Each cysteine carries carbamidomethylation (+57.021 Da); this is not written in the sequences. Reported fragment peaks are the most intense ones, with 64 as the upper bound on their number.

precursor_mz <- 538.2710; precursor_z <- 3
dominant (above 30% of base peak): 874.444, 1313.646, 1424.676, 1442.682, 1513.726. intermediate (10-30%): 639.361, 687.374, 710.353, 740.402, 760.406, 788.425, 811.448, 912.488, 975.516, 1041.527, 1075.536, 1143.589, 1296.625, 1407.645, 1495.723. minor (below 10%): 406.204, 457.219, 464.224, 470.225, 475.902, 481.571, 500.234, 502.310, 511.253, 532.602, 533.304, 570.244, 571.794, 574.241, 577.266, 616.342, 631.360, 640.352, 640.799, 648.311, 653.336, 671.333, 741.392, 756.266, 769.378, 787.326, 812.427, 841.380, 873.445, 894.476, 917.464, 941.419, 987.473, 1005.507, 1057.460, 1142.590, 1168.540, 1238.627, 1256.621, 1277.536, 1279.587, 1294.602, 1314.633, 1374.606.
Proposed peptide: VAQGNTETATHNAIGK at M+1
Confidence in the match: 0.70
Other contenders: VAQ[+0.9840]GNTETATHNAIGK 0.10; VAQGN[+0.9840]TETATHNAIGK 0.10
Assignments (best match): 1424.676: y14-NH3; 1313.646: y13; 1495.723: y15-NH3; 912.488: y9; 1296.625: y13-NH3; 1041.527: y10; 1143.589: y11 isotope; 740.402: y7; 639.361: y6; 811.448: y8; 1142.590: y11; 894.476: y9-H2O; 1256.621: y12; 1238.627: y12-H2O; 648.311: b13^2; 571.794: y11^2

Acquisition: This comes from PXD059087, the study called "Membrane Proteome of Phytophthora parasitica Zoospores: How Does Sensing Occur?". Organism(s): Phytophthora nicotianae. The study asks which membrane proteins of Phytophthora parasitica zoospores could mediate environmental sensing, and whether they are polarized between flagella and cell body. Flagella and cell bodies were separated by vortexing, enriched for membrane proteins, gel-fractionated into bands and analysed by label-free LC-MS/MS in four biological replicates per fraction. Digestion enzyme: trypsin. Which instrument? timsTOF Pro.